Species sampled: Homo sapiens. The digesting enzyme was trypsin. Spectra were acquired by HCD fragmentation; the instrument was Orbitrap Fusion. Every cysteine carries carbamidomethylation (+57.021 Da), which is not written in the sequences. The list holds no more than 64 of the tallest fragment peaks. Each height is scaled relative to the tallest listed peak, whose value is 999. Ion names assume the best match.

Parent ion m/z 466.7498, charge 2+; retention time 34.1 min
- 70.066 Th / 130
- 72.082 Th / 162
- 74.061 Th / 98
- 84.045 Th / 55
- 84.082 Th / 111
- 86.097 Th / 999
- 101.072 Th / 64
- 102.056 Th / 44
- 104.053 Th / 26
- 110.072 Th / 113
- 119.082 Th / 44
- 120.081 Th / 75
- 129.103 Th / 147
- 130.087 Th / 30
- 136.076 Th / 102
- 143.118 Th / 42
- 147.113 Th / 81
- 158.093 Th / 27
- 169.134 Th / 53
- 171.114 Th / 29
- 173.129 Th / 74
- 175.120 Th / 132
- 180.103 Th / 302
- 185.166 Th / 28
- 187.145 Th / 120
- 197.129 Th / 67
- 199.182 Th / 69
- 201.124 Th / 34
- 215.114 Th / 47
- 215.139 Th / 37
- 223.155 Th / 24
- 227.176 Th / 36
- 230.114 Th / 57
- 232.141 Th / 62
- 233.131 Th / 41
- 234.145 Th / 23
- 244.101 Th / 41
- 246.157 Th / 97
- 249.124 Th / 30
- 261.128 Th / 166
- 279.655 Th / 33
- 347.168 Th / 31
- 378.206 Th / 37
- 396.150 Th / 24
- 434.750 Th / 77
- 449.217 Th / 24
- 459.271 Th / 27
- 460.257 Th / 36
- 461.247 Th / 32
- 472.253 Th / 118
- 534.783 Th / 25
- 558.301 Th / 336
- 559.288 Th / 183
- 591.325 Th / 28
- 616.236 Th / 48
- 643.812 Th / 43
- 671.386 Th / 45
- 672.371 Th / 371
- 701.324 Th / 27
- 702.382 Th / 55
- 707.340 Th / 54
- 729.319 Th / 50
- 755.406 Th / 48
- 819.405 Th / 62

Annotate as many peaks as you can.
175.12 y1; 246.16 y2; 472.25 y4; 559.29 y5; 672.37 y6; 819.41 y7; 261.13 b2; 461.25 b4; 558.30 b5; 158.09 y1-NH3; 755.41 y7-CH4SO; 197.13 b2-CH4SO; 233.13 a2; 434.75 prec-CH4SO++; 173.13 internal-LS-CO; 201.12 internal-LS; 70.07 immonium P; 84.05 immonium E-H2O; 86.10 immonium L/I; 102.06 immonium E; 104.05 immonium M

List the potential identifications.
IM[+15.9949]LSPEAR (almost certain, 99%)

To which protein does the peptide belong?
NAD kinase (NADK, O95544), residues 368 to 375.

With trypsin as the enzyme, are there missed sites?
The peptide contains none.

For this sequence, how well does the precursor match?
The deviation from the calculated m/z of 466.7471 is +5.7 ppm.

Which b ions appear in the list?
b2, b4 and b5.